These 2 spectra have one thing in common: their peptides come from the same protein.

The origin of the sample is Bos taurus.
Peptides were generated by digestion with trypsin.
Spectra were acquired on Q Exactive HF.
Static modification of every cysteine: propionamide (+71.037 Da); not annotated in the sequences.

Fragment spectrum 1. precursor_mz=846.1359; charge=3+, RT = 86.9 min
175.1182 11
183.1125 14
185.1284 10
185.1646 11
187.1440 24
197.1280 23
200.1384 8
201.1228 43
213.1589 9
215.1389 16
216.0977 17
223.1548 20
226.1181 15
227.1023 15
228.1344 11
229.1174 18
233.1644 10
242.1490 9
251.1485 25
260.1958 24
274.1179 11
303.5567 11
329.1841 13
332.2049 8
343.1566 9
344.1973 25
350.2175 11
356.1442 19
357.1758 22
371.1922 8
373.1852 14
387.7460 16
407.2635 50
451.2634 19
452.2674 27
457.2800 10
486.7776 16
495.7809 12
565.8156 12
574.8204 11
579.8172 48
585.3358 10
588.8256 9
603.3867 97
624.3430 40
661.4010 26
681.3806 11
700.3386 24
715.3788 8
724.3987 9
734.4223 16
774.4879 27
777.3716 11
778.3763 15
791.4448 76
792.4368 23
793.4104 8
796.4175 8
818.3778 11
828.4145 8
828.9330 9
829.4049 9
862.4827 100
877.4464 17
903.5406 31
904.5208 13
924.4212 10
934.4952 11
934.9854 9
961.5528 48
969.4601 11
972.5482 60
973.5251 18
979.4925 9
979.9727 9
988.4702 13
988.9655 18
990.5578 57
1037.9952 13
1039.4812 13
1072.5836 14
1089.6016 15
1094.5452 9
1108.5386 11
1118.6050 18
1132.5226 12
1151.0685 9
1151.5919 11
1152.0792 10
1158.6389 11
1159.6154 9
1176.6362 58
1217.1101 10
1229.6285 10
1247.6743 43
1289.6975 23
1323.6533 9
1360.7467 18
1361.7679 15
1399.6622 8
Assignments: 260.1958 is y2 +LK; 407.2635 is y3 +F; 603.3867 is y5 +PV; 734.4223 is y6 +M; 791.4448 is y7 +G; 862.4827 is y8 +A; 961.5528 is y9 +V; 1089.6016 is y10 +Q; 251.1485 is b2 +HI; 350.2175 is b3 +V; 451.2634 is b4 +T; 661.4010 is b6 +PL; 774.4879 is b7 +L; 387.7460 is b7^2; 452.2674 is b8^2 +E; 990.5578 is b9 +S; 495.7809 is b9^2; 1176.6362 is b10 +W; 588.8256 is b10^2; 1247.6743 is b11 +A; 624.3430 is b11^2; 1360.7467 is b12 +L; 724.3987 is b13^2 +S; 1072.5836 is y10-NH3; 1159.6154 is y11-NH3; 332.2049 is b3-H2O; 972.5482 is b9-H2O; 486.7776 is b9-H2O^2; 1158.6389 is b10-H2O; 579.8172 is b10-H2O^2; 223.1548 is a2; 183.1125 is internal VT-H2O; 185.1284 is internal AL; 185.1646 is internal IV-CO; 197.1280 is internal PV; 200.1384 is internal QV-CO; 201.1228 is internal VT; 213.1589 is internal IV; 216.0977 is internal SQ; 228.1344 is internal QV; 274.1179 is internal SW; 344.1973 is internal PVF; 457.2800 is internal PVFL
Ranked matches:
- HIVTPLLESWALSQVAGMPVFLK - confident

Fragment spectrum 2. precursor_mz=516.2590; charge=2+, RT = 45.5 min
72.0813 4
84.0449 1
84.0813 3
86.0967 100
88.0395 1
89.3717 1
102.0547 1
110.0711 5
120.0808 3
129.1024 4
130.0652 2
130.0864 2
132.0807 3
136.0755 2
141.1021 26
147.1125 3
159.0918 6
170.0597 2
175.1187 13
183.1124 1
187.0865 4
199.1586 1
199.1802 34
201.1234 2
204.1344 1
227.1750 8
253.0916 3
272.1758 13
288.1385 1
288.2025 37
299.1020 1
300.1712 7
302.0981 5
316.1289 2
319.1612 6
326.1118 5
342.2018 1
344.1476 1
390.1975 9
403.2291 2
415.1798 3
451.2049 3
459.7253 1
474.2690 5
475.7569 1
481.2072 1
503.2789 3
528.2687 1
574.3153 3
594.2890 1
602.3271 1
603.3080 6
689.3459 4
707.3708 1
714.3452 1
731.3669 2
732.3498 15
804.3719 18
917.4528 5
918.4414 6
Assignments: 175.1187 is y1 +R; 288.2025 is y2 +L; 403.2291 is y3 +N(+0.98); 474.2690 is y4 +A; 603.3080 is y5 +E; 732.3498 is y6 +E; 918.4414 is y7 +W; 459.7253 is y7^2; 300.1712 is b2 +IW; 714.3452 is y6-H2O; 451.2049 is y7-NH3^2; 272.1758 is a2; 316.1289 is internal WE; 84.0449 is Imm-E-H2O; 86.0967 is Imm-L/I; 102.0547 is Imm-E; 159.0918 is Imm-W
Ranked matches:
- IWEEAN(+0.98)LR - confident

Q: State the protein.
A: L-serine deaminase (SDSL, A5PKH5).

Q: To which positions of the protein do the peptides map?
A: HIVTPLLESWALSQVAGMPVFLK (15-37), IWEEANLR (119-126).

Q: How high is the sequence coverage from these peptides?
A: 9% coverage, from 31 of 329 residues.